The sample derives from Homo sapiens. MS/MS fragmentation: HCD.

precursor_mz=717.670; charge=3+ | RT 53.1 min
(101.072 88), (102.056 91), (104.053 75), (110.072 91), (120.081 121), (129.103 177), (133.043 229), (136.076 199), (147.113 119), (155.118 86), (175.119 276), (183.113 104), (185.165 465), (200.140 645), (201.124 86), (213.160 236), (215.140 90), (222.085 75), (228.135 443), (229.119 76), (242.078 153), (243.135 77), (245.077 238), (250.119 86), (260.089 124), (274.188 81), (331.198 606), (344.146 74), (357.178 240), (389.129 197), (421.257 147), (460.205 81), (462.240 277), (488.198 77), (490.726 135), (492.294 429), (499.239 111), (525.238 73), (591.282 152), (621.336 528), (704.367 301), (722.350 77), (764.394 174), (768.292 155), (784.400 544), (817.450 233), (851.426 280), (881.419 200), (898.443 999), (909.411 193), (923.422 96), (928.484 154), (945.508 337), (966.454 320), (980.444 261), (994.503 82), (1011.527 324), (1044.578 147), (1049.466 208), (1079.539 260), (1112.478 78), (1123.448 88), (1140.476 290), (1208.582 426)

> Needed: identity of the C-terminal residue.
R, that is, arginine.

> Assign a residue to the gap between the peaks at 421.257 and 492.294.
Spacing 71.037 -> alanine (A), residue mass 71.037.

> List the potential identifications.
LVAGHEDSNGC(cam)INYEAFVR
P(correct): 0.99
Other possibilities: n/a

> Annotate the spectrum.
175.119 = y1, 274.188 = y2, 421.257 = y3, 492.294 = y4, 621.336 = y5, 784.400 = y6, 898.443 = y7, 1011.527 = y8, 213.160 = b2, 722.350 = b7, 923.422 = b9, 980.444 = b10, 490.726 = b10(2+), 1140.476 = b11, 881.419 = y7-17, 994.503 = y8-17, 1123.448 = b11-17, 185.165 = a2, 1112.478 = a11, 200.140 = internal IN-28, 228.135 = internal IN, 245.077 = internal ED, 102.056 = imm. E, 110.072 = imm. H, 120.081 = imm. F, 133.043 = imm. C(cam), 136.076 = imm. Y